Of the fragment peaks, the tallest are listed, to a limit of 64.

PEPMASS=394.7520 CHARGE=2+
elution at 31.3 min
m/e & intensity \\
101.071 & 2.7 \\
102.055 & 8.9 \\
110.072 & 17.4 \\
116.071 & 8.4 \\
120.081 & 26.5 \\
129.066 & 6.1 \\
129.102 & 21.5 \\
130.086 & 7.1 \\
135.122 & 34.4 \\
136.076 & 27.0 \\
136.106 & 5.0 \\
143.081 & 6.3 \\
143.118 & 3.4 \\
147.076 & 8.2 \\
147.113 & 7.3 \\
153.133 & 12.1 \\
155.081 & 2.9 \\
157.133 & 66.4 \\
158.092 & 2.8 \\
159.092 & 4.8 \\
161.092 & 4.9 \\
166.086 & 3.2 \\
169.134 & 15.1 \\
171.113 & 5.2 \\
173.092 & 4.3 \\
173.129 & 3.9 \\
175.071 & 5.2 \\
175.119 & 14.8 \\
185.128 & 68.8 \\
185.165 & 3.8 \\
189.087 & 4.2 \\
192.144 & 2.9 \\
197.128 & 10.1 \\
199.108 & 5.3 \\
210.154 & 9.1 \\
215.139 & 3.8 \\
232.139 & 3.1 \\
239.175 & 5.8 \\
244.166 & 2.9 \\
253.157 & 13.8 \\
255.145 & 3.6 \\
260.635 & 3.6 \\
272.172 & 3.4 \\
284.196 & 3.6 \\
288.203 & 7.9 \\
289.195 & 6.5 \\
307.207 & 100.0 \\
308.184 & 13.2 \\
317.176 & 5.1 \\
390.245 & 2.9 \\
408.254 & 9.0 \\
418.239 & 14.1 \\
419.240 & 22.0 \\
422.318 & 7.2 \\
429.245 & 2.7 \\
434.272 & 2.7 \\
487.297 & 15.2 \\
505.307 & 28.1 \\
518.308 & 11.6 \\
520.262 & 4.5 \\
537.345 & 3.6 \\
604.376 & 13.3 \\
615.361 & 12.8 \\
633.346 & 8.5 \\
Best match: ALVPTPGK[Label:13C(6)]
Conf.: very strong
Other candidates: n/a
PTMs: a heavy SILAC label on K8 | Molecular formula: C30[13C]6H63N9O10 | Calculated monoisotopic mass: 787.4899 Da | Protein: Nucleolin (Ncl, P09405) | Residues the ladder does not order: A1-L2
What each peak is: 135.122 = y1-H2O | 136.106 = y1-NH3 | 153.133 = y1 | 155.081 = int(PG) | 157.133 = a2 | 169.134 = int(VP-CO) | 171.113 = int(PT-CO) | 185.128 = b2 | 192.144 = y2-H2O | 197.128 = int(VP) | 199.108 = int(PT) | 210.154 = y2 | 253.157 = y5++ | 284.196 = b3 | 289.195 = y3-H2O | 307.207 = y3 | 390.245 = y4-H2O | 408.254 = y4 | 487.297 = y5-H2O | 505.307 = y5 | 604.376 = y6

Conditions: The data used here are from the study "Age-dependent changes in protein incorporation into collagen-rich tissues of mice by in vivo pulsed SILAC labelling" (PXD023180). Sample origin: Mus musculus. Experimental condition: treatment: pulsed SILAC heavy lysine diet. Enzymatic digestion was performed using trypsin. Fragmentation used: HCD.